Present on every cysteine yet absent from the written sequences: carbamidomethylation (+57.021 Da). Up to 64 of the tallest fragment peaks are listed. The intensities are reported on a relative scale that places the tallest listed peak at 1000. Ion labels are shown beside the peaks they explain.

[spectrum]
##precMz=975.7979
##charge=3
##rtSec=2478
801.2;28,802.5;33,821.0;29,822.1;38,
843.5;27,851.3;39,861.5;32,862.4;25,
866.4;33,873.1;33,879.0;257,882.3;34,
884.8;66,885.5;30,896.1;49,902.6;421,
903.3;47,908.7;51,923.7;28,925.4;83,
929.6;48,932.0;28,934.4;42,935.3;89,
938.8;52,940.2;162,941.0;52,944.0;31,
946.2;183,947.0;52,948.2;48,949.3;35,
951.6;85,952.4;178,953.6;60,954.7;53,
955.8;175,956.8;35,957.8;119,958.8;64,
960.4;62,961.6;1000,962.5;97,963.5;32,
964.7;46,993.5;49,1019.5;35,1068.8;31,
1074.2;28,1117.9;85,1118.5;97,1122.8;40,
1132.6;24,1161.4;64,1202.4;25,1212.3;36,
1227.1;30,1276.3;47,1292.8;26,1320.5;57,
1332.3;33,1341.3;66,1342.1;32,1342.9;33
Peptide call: no peptide assigned
Neutral mass: 2924.372 Da

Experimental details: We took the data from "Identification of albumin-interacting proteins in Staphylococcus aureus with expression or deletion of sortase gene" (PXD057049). Sampled organism(s): Staphylococcus aureus. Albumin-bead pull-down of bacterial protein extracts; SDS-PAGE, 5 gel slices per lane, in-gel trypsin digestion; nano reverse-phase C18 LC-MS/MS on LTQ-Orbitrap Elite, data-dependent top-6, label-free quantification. Experimental condition: genotype: wild type; treatment: albumin bait; extract: albumin pull-down. Protease for the digest: trypsin. MS2 spectra: CID, acquired on LTQ Orbitrap Elite. MS2 resolution: low (0.5 m/z tolerance).